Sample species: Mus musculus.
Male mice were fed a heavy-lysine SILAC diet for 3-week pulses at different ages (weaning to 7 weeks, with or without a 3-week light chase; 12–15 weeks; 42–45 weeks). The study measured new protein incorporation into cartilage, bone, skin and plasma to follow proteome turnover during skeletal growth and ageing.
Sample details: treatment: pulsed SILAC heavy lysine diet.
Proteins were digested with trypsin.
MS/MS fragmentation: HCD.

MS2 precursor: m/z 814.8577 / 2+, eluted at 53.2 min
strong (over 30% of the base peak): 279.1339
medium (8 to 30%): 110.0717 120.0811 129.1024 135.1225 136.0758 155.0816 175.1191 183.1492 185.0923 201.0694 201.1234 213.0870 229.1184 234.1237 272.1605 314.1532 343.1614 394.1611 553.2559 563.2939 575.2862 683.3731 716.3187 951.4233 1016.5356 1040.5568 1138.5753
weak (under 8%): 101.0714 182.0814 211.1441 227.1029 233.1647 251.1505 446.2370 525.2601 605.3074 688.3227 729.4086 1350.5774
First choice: NMLGHYVGSFEDPY (confidence 85%); alternatively something else (confidence 15%)
Modified residues: none; Formula: C74H101N17O23S; Theoretical neutral mass: 1627.6977 Da; Intensity explained: 47%; Cleavages seen: 5 of 13; Protein: Nebulin (Neb, A0A571BF58); Protein positions: 671-684; Specificity: one end was not made by the enzyme
Annotated peaks: [(279.1339, "y2"), (120.0811, "Imm-F"), (110.0717, "Imm-H"), (136.0758, "Imm-Y"), (716.3187, "b6"), (185.0923, "internal-DP-CO"), (213.0870, "internal-DP"), (553.2559, "b5"), (394.1611, "y3"), (182.0814, "y1"), (525.2601, "a5"), (1350.5774, "b12"), (688.3227, "a6")]